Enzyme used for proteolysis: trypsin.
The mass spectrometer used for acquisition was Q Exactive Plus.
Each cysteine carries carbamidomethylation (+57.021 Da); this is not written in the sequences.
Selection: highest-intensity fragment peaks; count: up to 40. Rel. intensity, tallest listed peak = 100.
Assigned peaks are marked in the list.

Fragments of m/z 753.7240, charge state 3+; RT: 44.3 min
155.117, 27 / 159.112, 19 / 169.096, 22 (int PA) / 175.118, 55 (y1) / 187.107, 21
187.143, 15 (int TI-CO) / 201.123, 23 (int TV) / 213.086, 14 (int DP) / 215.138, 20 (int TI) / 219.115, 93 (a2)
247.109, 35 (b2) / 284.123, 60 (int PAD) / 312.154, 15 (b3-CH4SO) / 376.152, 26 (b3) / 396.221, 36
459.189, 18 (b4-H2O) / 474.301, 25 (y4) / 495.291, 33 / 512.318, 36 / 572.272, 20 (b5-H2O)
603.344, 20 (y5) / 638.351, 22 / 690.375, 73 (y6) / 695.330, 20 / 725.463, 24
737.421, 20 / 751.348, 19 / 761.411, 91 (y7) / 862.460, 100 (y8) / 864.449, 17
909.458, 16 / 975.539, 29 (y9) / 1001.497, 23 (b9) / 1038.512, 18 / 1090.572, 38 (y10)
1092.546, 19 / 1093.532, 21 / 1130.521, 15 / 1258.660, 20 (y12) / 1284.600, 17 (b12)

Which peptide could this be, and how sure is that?
M(+15.99)VETIKPADPADLTASETVVR
Certainty: firm

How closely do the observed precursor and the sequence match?
The mass error is +1.7 ppm, as the calculated m/z is 753.7227.

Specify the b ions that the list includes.
b2, b3, b9 and b12.